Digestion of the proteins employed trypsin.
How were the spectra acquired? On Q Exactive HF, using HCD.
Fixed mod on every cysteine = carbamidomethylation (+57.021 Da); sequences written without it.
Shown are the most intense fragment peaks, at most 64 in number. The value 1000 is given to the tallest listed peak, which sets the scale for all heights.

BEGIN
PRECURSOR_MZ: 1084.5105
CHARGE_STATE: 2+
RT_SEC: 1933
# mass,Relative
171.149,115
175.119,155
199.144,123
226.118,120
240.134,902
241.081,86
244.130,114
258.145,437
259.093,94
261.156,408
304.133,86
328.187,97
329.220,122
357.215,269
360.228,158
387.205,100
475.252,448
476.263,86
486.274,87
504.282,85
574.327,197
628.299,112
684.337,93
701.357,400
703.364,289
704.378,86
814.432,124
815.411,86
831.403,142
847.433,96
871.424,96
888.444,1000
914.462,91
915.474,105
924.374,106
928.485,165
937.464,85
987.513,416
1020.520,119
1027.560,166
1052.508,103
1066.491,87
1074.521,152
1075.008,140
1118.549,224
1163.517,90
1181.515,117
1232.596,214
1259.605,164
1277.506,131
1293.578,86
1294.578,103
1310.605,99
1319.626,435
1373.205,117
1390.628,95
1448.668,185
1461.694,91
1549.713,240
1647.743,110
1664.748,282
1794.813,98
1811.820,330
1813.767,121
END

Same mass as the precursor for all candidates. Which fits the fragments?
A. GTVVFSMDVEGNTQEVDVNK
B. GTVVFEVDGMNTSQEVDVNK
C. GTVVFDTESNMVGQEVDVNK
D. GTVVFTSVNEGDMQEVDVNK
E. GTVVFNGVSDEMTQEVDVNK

Candidate C, GTVVFDTESNMVGQEVDVNK.

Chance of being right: 99%
Fragment annotation:
261.156,y2
360.228,y3
475.252,y4
574.327,y5
703.364,y6
888.444,y8
987.513,y9
1118.549,y10
1232.596,y11
1319.626,y12
1448.668,y13
1549.713,y14
1664.748,y15
1811.820,y16
258.145,b3
357.215,b4
504.282,b5
1181.515,b11
244.130,y2-17
871.424,y8-17
240.134,b3-18
486.274,b5-18
1163.517,b11-18
329.220,a4
171.149,int(VV-28)
199.144,int(VV)